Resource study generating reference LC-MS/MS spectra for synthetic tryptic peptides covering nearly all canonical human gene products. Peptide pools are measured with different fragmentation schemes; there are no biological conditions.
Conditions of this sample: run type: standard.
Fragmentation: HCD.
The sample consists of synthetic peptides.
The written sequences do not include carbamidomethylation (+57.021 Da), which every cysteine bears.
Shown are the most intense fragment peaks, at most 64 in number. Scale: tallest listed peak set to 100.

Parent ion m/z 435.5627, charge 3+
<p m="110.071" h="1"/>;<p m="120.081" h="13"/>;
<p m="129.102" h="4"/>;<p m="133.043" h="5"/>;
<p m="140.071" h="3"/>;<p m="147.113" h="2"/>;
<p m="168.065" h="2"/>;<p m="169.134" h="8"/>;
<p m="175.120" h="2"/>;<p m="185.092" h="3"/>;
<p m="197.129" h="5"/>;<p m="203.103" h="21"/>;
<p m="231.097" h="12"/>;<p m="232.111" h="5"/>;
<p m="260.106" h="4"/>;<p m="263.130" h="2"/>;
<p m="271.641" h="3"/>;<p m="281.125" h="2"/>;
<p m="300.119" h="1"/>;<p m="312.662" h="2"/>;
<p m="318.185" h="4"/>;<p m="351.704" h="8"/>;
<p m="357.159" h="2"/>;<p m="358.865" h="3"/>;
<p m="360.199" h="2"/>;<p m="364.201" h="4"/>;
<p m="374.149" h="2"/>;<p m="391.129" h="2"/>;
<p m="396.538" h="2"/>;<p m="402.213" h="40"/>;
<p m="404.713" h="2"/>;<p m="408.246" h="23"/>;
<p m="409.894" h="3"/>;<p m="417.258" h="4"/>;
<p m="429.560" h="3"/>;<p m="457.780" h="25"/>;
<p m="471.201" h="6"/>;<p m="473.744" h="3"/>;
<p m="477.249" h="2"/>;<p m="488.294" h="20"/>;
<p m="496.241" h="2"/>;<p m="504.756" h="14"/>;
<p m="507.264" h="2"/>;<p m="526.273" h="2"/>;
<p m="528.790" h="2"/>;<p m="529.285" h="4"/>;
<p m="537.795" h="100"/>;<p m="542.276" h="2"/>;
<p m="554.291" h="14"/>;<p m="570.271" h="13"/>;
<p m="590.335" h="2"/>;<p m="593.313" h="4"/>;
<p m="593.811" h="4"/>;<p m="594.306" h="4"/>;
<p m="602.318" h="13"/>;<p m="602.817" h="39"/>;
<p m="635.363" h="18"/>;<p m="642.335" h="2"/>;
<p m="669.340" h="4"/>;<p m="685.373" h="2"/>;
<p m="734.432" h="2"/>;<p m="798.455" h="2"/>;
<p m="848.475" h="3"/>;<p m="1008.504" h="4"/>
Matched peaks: 537.795 = y9^2+, 457.780 = y8^2+, 408.246 = y7^2+, 203.103 = a2, 602.318 = y10^2+, 231.097 = b2, 351.704 = y6^2+, 133.043 = immonium C(cam), 232.111 = CV-CO internal, 529.285 = y9-NH3^2+, 593.811 = y10-H2O^2+ iso1, 593.313 = y10-H2O^2+, 260.106 = CV internal, 429.560 = p-H2O^3+, 358.865 = y9^3+, 391.129 = b3, 685.373 = y6-NH3, 798.455 = y7-NH3, 528.790 = y9-H2O^2+, 175.120 = y1
Possible sequences:
1. TECVLSNLRGR, 99%
PTMs: only the fixed ones
Chemical formula: C52H93N19O18S
Calculated mass: 1303.6667 Da
Mass error: -0.3 ppm
Observed mass: 1303.666 Da
Stretches of unproven order: S6-G10